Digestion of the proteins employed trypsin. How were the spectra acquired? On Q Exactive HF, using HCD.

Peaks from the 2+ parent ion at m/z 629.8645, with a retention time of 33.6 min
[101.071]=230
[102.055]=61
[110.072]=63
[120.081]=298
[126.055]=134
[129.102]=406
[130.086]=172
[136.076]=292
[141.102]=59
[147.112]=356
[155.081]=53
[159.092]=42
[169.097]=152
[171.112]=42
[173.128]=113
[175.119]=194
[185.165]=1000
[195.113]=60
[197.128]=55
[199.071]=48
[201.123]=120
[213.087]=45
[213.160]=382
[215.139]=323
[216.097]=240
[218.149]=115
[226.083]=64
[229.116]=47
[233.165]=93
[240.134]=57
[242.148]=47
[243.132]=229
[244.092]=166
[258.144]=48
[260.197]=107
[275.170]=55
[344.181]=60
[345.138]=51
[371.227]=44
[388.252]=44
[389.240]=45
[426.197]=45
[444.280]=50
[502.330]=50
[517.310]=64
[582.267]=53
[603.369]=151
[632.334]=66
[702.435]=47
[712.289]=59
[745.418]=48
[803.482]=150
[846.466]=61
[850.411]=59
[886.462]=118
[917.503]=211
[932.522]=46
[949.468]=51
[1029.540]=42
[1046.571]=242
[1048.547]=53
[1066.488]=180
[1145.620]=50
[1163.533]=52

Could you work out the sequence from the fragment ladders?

The precursor, m/z 629.8645 with charge state 2+, has neutral mass 1257.714 Da.

Start at 19.018 (water plus a proton) and follow the y series from the C-terminus:
y1 147.112: +128.094 = K
y2 260.197: +113.085 = L/I
y3 389.240: +129.043 = E
y4 502.330: +113.090 = L/I
y5 603.369: +101.039 = T
y6 702.435: +99.066 = V
y7 803.482: +101.047 = T
y8 932.522: +129.040 = E
y9 1046.571: +114.049 = N
y10 1145.620: +99.049 = V
Whole peptide (MH+) minus the last y ion: 113.10 = L/I

LVNETVTIELK matches; calculated mass 1257.718 Da. Telling L from I takes more than these masses.

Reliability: 0.99
Fragment assignments: 102.06 [E immonium], 129.10 [y1-H2O], 130.09 [y1-NH3], 147.11 [y1], 185.17 [a2], 213.16 [b2], 260.20 [y2], 344.18 [TIE internal], 345.14 [NET internal], 371.23 [y3-H2O], 389.24 [y3], 502.33 [y4], 603.37 [y5], 702.44 [y6], 803.48 [y7], 932.52 [y8], 1029.54 [y9-NH3], 1046.57 [y9], 1145.62 [y10]